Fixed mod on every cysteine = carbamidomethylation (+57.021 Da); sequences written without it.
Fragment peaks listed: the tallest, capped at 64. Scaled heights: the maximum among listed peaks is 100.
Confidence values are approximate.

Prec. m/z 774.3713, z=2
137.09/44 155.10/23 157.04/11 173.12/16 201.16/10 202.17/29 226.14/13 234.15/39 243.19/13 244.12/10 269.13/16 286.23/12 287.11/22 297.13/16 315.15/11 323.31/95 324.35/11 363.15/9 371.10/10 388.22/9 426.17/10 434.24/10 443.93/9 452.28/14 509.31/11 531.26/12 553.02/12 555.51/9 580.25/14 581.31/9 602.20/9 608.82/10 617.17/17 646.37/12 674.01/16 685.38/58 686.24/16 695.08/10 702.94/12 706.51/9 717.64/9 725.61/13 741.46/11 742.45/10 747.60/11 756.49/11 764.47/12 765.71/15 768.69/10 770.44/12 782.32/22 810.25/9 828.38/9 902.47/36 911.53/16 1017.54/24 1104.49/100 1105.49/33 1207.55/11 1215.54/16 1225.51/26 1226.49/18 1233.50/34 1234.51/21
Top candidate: GGSLESDGCPK[+8.0142]EPAK[+8.0142] (firm)
PTMs: a heavy SILAC label on K11 and a heavy SILAC label on K15
Molecular formula: C50[13C]12H102N14[15N]4O25S
Monoisotopic mass: 1546.7268 Da
Precursor error: +0.8 ppm
Protein match: Methyl-CpG-binding protein 2 (MECP2, P51608)
Protein's organism: Homo sapiens
Neutral mass: 1546.728 Da
Residues whose order the peaks leave open: G1-S3, G8-C9, P10-K11
Peak identities: 155.10 (y1) | 226.14 (y2) | 323.31 (y3) | 452.28 (y4) | 685.38 (y6) | 902.47 (y8) | 1017.54 (y9) | 509.31 (y9(2+)) | 1104.49 (y10) | 553.02 (y10(2+)) | 1233.50 (y11) | 674.01 (y12(2+)) | 202.17 (b3) | 315.15 (b4) | 531.26 (b6) | 646.37 (b7) | 1225.51 (b12) | 137.09 (y1-18) | 434.24 (y4-18) | 828.38 (y7-17) | 1215.54 (y11-18) | 297.13 (b4-18) | 426.17 (b5-18) | 1207.55 (b12-18) | 287.11 (a4) | 686.24 (y6 M+1) | 1105.49 (y10 M+1) | 1226.49 (b12 M+1) | 1234.51 (y11 M+1)

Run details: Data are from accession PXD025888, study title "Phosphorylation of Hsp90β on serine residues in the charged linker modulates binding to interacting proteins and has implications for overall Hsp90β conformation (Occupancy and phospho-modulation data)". In terms of species, the sample is from Homo sapiens. For these measurements the instrument was Orbitrap Fusion. Fragment m/z values are accurate only to about 0.5.